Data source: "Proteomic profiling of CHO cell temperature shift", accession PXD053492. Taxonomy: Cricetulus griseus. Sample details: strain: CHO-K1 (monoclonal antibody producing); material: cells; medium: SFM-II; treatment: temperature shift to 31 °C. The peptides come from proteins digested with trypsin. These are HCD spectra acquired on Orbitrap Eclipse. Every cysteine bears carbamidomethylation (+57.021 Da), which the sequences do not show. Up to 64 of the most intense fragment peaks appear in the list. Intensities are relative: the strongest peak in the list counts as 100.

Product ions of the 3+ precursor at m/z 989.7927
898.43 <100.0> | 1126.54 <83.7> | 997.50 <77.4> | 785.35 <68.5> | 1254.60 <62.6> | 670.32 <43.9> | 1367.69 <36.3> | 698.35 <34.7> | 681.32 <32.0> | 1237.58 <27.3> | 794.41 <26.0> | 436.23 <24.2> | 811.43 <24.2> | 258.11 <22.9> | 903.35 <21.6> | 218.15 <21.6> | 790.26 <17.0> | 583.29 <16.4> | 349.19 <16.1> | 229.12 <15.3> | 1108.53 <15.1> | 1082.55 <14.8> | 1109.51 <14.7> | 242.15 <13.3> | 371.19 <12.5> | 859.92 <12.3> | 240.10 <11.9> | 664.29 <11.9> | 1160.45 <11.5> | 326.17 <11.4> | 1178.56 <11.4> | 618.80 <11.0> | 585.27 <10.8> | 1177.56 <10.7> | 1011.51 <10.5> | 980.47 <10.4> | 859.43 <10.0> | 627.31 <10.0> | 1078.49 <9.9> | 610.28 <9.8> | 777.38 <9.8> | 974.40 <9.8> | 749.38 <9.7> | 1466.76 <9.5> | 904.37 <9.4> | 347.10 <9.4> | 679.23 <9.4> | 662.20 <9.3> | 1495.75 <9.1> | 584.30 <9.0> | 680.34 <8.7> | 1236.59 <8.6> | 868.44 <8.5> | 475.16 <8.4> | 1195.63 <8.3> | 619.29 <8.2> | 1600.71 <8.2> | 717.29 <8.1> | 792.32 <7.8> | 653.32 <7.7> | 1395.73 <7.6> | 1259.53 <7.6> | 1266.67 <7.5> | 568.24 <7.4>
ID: LDLNGNALGEEGCEQLQEVLDSFSMAK [99%]
Modifications: only the fixed ones
Theoretical neutral mass: 2966.3638 Da
Intensity explained: 75%
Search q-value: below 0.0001
Measured neutral mass: 2966.356 Da
Annotated peaks: 218.15 = y2, 229.12 = b2, 240.10 = int(EQ-H2O), 242.15 = int(QL), 258.11 = int(EQ), 347.10 = int(EGC), 349.19 = y3, 371.19 = int(EQL), 436.23 = y4, 475.16 = int(GCEQ), 583.29 = y5, 610.28 = b6-NH3, 618.80 = y11-H2O^2, 619.29 = y11-NH3^2, 627.31 = b6, 670.32 = y6, 680.34 = b7-H2O, 681.32 = b7-NH3, 698.35 = b7, 785.35 = y7, 794.41 = b8-NH3, 811.43 = b8, 868.44 = b9, 898.43 = y8, 980.47 = b10-NH3, 997.50 = b10, 1108.53 = b11-H2O, 1109.51 = b11-NH3, 1126.54 = b11, 1236.59 = y11-H2O, 1237.58 = y11-NH3, 1254.60 = y11, 1367.69 = y12, 1495.75 = y13, 1600.71 = b15
Another precursor seems to contribute: VPSTEAEALASSLMGLFEK, charge 2, m/z 990.50; its peaks: 1011.51 = y9, 1082.55 = y10, 1195.63 = y11, 1266.67 = y12, 1395.73 = y13, 1466.76 = y14